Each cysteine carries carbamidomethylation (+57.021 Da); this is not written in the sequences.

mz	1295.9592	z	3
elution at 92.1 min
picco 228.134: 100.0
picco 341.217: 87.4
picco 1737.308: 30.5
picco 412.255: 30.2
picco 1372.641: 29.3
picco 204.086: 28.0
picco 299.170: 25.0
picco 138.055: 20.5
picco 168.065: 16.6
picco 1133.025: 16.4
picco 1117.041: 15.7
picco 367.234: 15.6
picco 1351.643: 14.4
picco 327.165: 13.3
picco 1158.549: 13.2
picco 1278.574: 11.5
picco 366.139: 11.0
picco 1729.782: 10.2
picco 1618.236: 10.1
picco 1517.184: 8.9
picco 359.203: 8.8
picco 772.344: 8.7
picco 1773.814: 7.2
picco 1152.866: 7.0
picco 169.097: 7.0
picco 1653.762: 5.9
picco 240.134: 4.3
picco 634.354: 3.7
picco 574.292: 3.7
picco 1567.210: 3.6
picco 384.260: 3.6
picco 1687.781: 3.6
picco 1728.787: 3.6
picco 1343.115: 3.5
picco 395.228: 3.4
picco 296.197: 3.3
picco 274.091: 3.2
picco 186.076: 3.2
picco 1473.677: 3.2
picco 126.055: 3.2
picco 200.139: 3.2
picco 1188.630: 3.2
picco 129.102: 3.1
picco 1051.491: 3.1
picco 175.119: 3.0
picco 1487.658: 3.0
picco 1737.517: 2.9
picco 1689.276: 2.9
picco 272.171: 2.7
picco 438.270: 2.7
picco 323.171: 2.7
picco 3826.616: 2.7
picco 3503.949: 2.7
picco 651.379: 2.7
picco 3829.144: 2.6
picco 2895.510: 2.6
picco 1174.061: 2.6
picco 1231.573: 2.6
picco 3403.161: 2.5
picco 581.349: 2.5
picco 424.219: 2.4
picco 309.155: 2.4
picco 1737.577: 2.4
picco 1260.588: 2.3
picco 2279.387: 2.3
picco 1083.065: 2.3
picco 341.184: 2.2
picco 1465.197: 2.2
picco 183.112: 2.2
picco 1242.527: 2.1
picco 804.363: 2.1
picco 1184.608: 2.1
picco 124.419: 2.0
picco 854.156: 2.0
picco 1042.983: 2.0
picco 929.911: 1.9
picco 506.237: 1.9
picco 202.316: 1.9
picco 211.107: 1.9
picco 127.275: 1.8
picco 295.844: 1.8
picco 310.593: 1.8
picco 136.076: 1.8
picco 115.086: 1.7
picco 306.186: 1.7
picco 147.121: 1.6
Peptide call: LNLAPAATTSN[Deamidated]EPSGNNPPTHLSLDPTNAENTASQSPR (70%); LNLAPAATTSNEPSGN[Deamidated]NPPTHLSLDPTNAENTASQSPR (15%); something else (15%)
These differ only in where the modification sits.
Taxon: Homo sapiens; Measured neutral mass: 3884.856 Da
Annotation (best match):
int(AP) 169.097
y1 175.119
a2 200.139
b2-NH3 211.107
b2 228.134
int(APA) 240.134
y2 272.171
int(NLA) 299.170
int(NPP) 309.155
y6^2+ 323.171
b3 341.217
y3 359.203
a4 384.260
b4-NH3 395.228
b4 412.255
y5 574.292
b7-NH3 634.354
b7 651.379
y21^2+ 1117.041
y22^2+ 1174.061
y26-NH3^2+ 1343.115
y26^2+ 1351.643
y13 1372.641
y28^2+ 1473.677
y14 1487.658
y29^2+ 1517.184
y31^2+ 1618.236
b17 1653.762
y16 1687.781
y33^2+ 1689.276
y34-H2O^2+ 1728.787

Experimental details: Sampled organism(s): Homo sapiens. Protease: trypsin. The data were collected using HCD fragmentation.